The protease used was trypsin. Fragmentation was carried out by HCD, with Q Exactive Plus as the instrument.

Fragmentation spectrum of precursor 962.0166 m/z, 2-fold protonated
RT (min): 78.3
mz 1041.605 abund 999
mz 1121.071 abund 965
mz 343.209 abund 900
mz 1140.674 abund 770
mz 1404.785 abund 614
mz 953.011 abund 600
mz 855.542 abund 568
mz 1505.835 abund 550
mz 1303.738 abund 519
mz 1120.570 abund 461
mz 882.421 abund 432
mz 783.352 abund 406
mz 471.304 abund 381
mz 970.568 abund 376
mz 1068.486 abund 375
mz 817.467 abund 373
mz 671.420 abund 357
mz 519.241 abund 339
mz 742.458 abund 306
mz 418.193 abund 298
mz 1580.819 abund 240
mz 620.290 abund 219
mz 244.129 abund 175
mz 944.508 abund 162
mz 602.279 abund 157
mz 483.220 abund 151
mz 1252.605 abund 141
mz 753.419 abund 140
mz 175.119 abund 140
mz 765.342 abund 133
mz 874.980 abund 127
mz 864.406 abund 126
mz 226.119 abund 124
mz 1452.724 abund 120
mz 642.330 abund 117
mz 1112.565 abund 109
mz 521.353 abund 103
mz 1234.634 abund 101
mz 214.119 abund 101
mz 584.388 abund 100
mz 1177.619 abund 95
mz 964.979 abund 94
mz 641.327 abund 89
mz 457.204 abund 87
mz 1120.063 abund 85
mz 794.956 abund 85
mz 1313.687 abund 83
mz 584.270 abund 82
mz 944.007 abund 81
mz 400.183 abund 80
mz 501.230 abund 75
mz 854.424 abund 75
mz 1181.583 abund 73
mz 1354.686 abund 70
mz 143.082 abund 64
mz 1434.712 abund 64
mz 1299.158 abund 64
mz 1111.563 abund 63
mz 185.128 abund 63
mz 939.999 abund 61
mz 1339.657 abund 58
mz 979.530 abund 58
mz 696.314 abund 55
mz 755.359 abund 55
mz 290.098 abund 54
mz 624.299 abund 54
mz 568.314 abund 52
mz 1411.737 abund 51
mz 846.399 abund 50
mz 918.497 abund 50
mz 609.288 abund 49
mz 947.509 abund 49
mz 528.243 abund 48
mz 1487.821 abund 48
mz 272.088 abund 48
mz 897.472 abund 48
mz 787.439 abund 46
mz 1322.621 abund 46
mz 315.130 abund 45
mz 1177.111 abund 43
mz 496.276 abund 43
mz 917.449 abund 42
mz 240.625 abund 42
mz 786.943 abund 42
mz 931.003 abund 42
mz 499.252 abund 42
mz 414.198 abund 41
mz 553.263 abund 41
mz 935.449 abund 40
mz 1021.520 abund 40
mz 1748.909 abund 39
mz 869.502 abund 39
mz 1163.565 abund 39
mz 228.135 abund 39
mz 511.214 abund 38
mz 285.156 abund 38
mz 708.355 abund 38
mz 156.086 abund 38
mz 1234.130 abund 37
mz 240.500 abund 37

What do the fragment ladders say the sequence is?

The precursor's neutral mass is 1922.019 Da, given m/z 962.0166 and charge 2+.

The y ladder begins at 19.018 (water plus a proton) and is read from the C-terminus:
y1 175.119: +156.101 = R
y3 343.209: +168.090 = a gap that could be A + P
y4 471.304: +128.095 = K
y5 584.388: +113.084 = L/I
y6 671.420: +87.032 = S
y7 742.458: +71.038 = A
y8 855.542: +113.084 = L/I
y9 970.568: +115.026 = D
y10 1041.605: +71.037 = A
y11 1140.674: +99.069 = V
y12 1303.738: +163.064 = Y
y13 1404.785: +101.047 = T
y14 1505.835: +101.050 = T
Interval from the last y ion to the full peptide (MH+): 417.19 = a gap (residues unknown)

b ladder, starting at 1.007 for a proton, read from the N-terminus:
b? 290.098: +289.091 = a gap (residues unknown)
b? 418.193: +128.095 = K
b? 519.241: +101.048 = T
b? 620.290: +101.049 = T
b? 783.352: +163.062 = Y
b? 882.421: +99.069 = V
b? 1068.486: +186.065 = a gap that could be W, or A + D, or E + G
b? 1252.605: +184.119 = a gap that could be A + L/I
b? 1452.724: +200.119 = a gap that could be L/I + S, or T + V
b? 1580.819: +128.095 = K
b? 1748.909: +168.090 = a gap that could be A + P
Gap between the last b ion and the whole peptide (MH+, less water): 156.11 = R

Reading, N- to C-terminus: <gap 289.091>KTTYVADLASLK<gap 168.090>R (unresolved stretches are given as masses). Leu and Ile weigh the same, so both are written L.

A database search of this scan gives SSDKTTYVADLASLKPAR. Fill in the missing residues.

289.091: SSD, 289.091 by calculation
168.090: PA, 168.090 by calculation
Peptide mass: 1922.011 Da (calculated).

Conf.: confident
Identified fragments:
y1	175.119
internal LA	185.128
internal DK	244.129
b3-H2O	272.088
b3	290.098
y3	343.209
b4-H2O	400.183
b4	418.193
y4	471.304
b5-H2O	501.230
b5	519.241
y5	584.388
b6-H2O	602.279
b6	620.290
y6	671.420
y7	742.458
y14++	753.419
a7	755.359
b7-H2O	765.342
b7	783.352
y15++	817.467
a8	854.424
y8	855.542
b8-H2O	864.406
y16++	874.980
b8	882.421
y17++	918.497
b9-H2O	935.449
prec-H2O++	953.011
y9	970.568
y10	1041.605
b10	1068.486
y11	1140.674
b11-H2O	1163.565
b12	1252.605
y12	1303.738
b13-NH3	1322.621
y13	1404.785
b14-H2O	1434.712
b14	1452.724
y14-H2O	1487.821
y14	1505.835
b15	1580.819
b17	1748.909